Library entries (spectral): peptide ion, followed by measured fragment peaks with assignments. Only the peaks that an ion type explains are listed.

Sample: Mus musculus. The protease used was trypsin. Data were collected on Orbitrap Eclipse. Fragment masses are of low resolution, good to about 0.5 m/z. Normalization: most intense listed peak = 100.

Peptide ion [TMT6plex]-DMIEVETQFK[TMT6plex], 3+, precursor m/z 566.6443
> peak 523.42 100 [y2]
> peak 376.23 67 [y1]
> peak 589.32 50 [b3]
> peak 817.43 42 [b5]
> peak 476.29 40 [b2]
> peak 946.47 26 [b6]
> peak 634.42 22 [y3-NH3]
> peak 651.38 21 [y3]
> peak 752.45 20 [y4]
> peak 345.20 18 [b1]
> peak 818.46 15 [b5 isotope]
> peak 377.18 12 [y1 isotope]
> peak 561.37 10 [a3]
> peak 947.41 10 [b6 isotope]
> peak 652.37 8 [y3 isotope]
> peak 590.40 8 [b3 isotope]
> peak 448.26 7 [a2]
> peak 477.34 5 [b2 isotope]
> peak 881.54 5 [y5]
> peak 1029.50 4 [b7-H2O]
> peak 864.47 4 [y5-NH3]
Confidence: very high, 99%

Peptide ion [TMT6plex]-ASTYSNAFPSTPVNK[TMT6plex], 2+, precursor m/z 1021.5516
> peak 686.49 100 [y4]
> peak 853.37 82 [b6]
> peak 924.46 75 [b7]
> peak 490.43 68 [y2]
> peak 489.26 58 [b3]
> peak 971.57 54 [y7]
> peak 1071.47 42 [b8]
> peak 376.21 42 [y1]
> peak 273.24 41 [a1]
> peak 301.29 39 [b1]
> peak 461.33 37 [a3]
> peak 388.22 35 [b2]
> peak 739.41 34 [b5]
> peak 896.42 30 [a7]
> peak 1043.54 28 [a8]
> peak 652.30 27 [b4]
> peak 360.23 20 [a2]
> peak 624.25 20 [a4]
> peak 825.42 19 [a6]
> peak 711.35 14 [a5]
> peak 854.20 13 [b6 isotope]
> peak 634.40 11 [b4-H2O]
> peak 925.31 11 [b7 isotope]
> peak 972.37 11 [y7 isotope]
> peak 471.25 10 [b3-H2O]
> peak 1118.60 10 [y8]
> peak 473.34 9 [y2-NH3]
> peak 835.42 9 [b6-H2O]
> peak 874.52 8 [y6]
> peak 906.35 8 [b7-H2O]
> peak 589.38 7 [y3]
> peak 377.33 6 [y1 isotope]
> peak 1255.59 5 [b10]
> peak 359.21 5 [y1-NH3]
> peak 740.49 4 [b5 isotope]
Confidence: very high, 99%